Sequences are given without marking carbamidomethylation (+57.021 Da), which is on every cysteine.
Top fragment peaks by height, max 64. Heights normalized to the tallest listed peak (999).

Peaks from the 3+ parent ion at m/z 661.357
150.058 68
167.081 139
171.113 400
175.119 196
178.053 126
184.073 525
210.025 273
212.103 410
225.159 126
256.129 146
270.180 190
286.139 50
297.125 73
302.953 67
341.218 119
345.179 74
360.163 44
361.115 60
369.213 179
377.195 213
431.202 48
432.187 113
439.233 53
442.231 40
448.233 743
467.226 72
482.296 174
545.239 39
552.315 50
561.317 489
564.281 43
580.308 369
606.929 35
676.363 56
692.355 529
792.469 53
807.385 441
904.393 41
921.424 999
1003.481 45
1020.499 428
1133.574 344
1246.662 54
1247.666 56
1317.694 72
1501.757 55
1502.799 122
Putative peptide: GLVPNPSALLVNDMLAMAR (prob. 99%)
Modified residues: none; Molecular formula: C86H148N24O25S2; Calculated mass: 1981.0489 Da; Intensity explained: 74%; Cleavages seen: 13 of 18; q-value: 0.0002; Precursor neutral mass: 1981.049 Da; Order not fixed by the main ion series: G1-L2, P4-S7, M17-A18
Interpreted peaks:
175.119,y1
377.195,y3
448.233,y4
561.317,y5
692.355,y6
807.385,y7
921.424,y8
1020.499,y9
1133.574,y10
1246.662,y11
1317.694,y12
171.113,b2
270.180,b3
431.202,y4-NH3
904.393,y8-NH3
212.103,internal PN
256.129,internal PSA
361.115,internal NDM
369.213,internal PSAL
442.231,internal LVND
467.226,internal PNPSA
482.296,internal PSALL
580.308,internal PNPSAL
1247.666,y11 M+1

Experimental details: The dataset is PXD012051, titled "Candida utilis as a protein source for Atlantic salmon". Taxonomy: Salmo salar. Sample details: material: blood plasma. Peptides were generated by digestion with trypsin. Analysis was carried out on Q Exactive.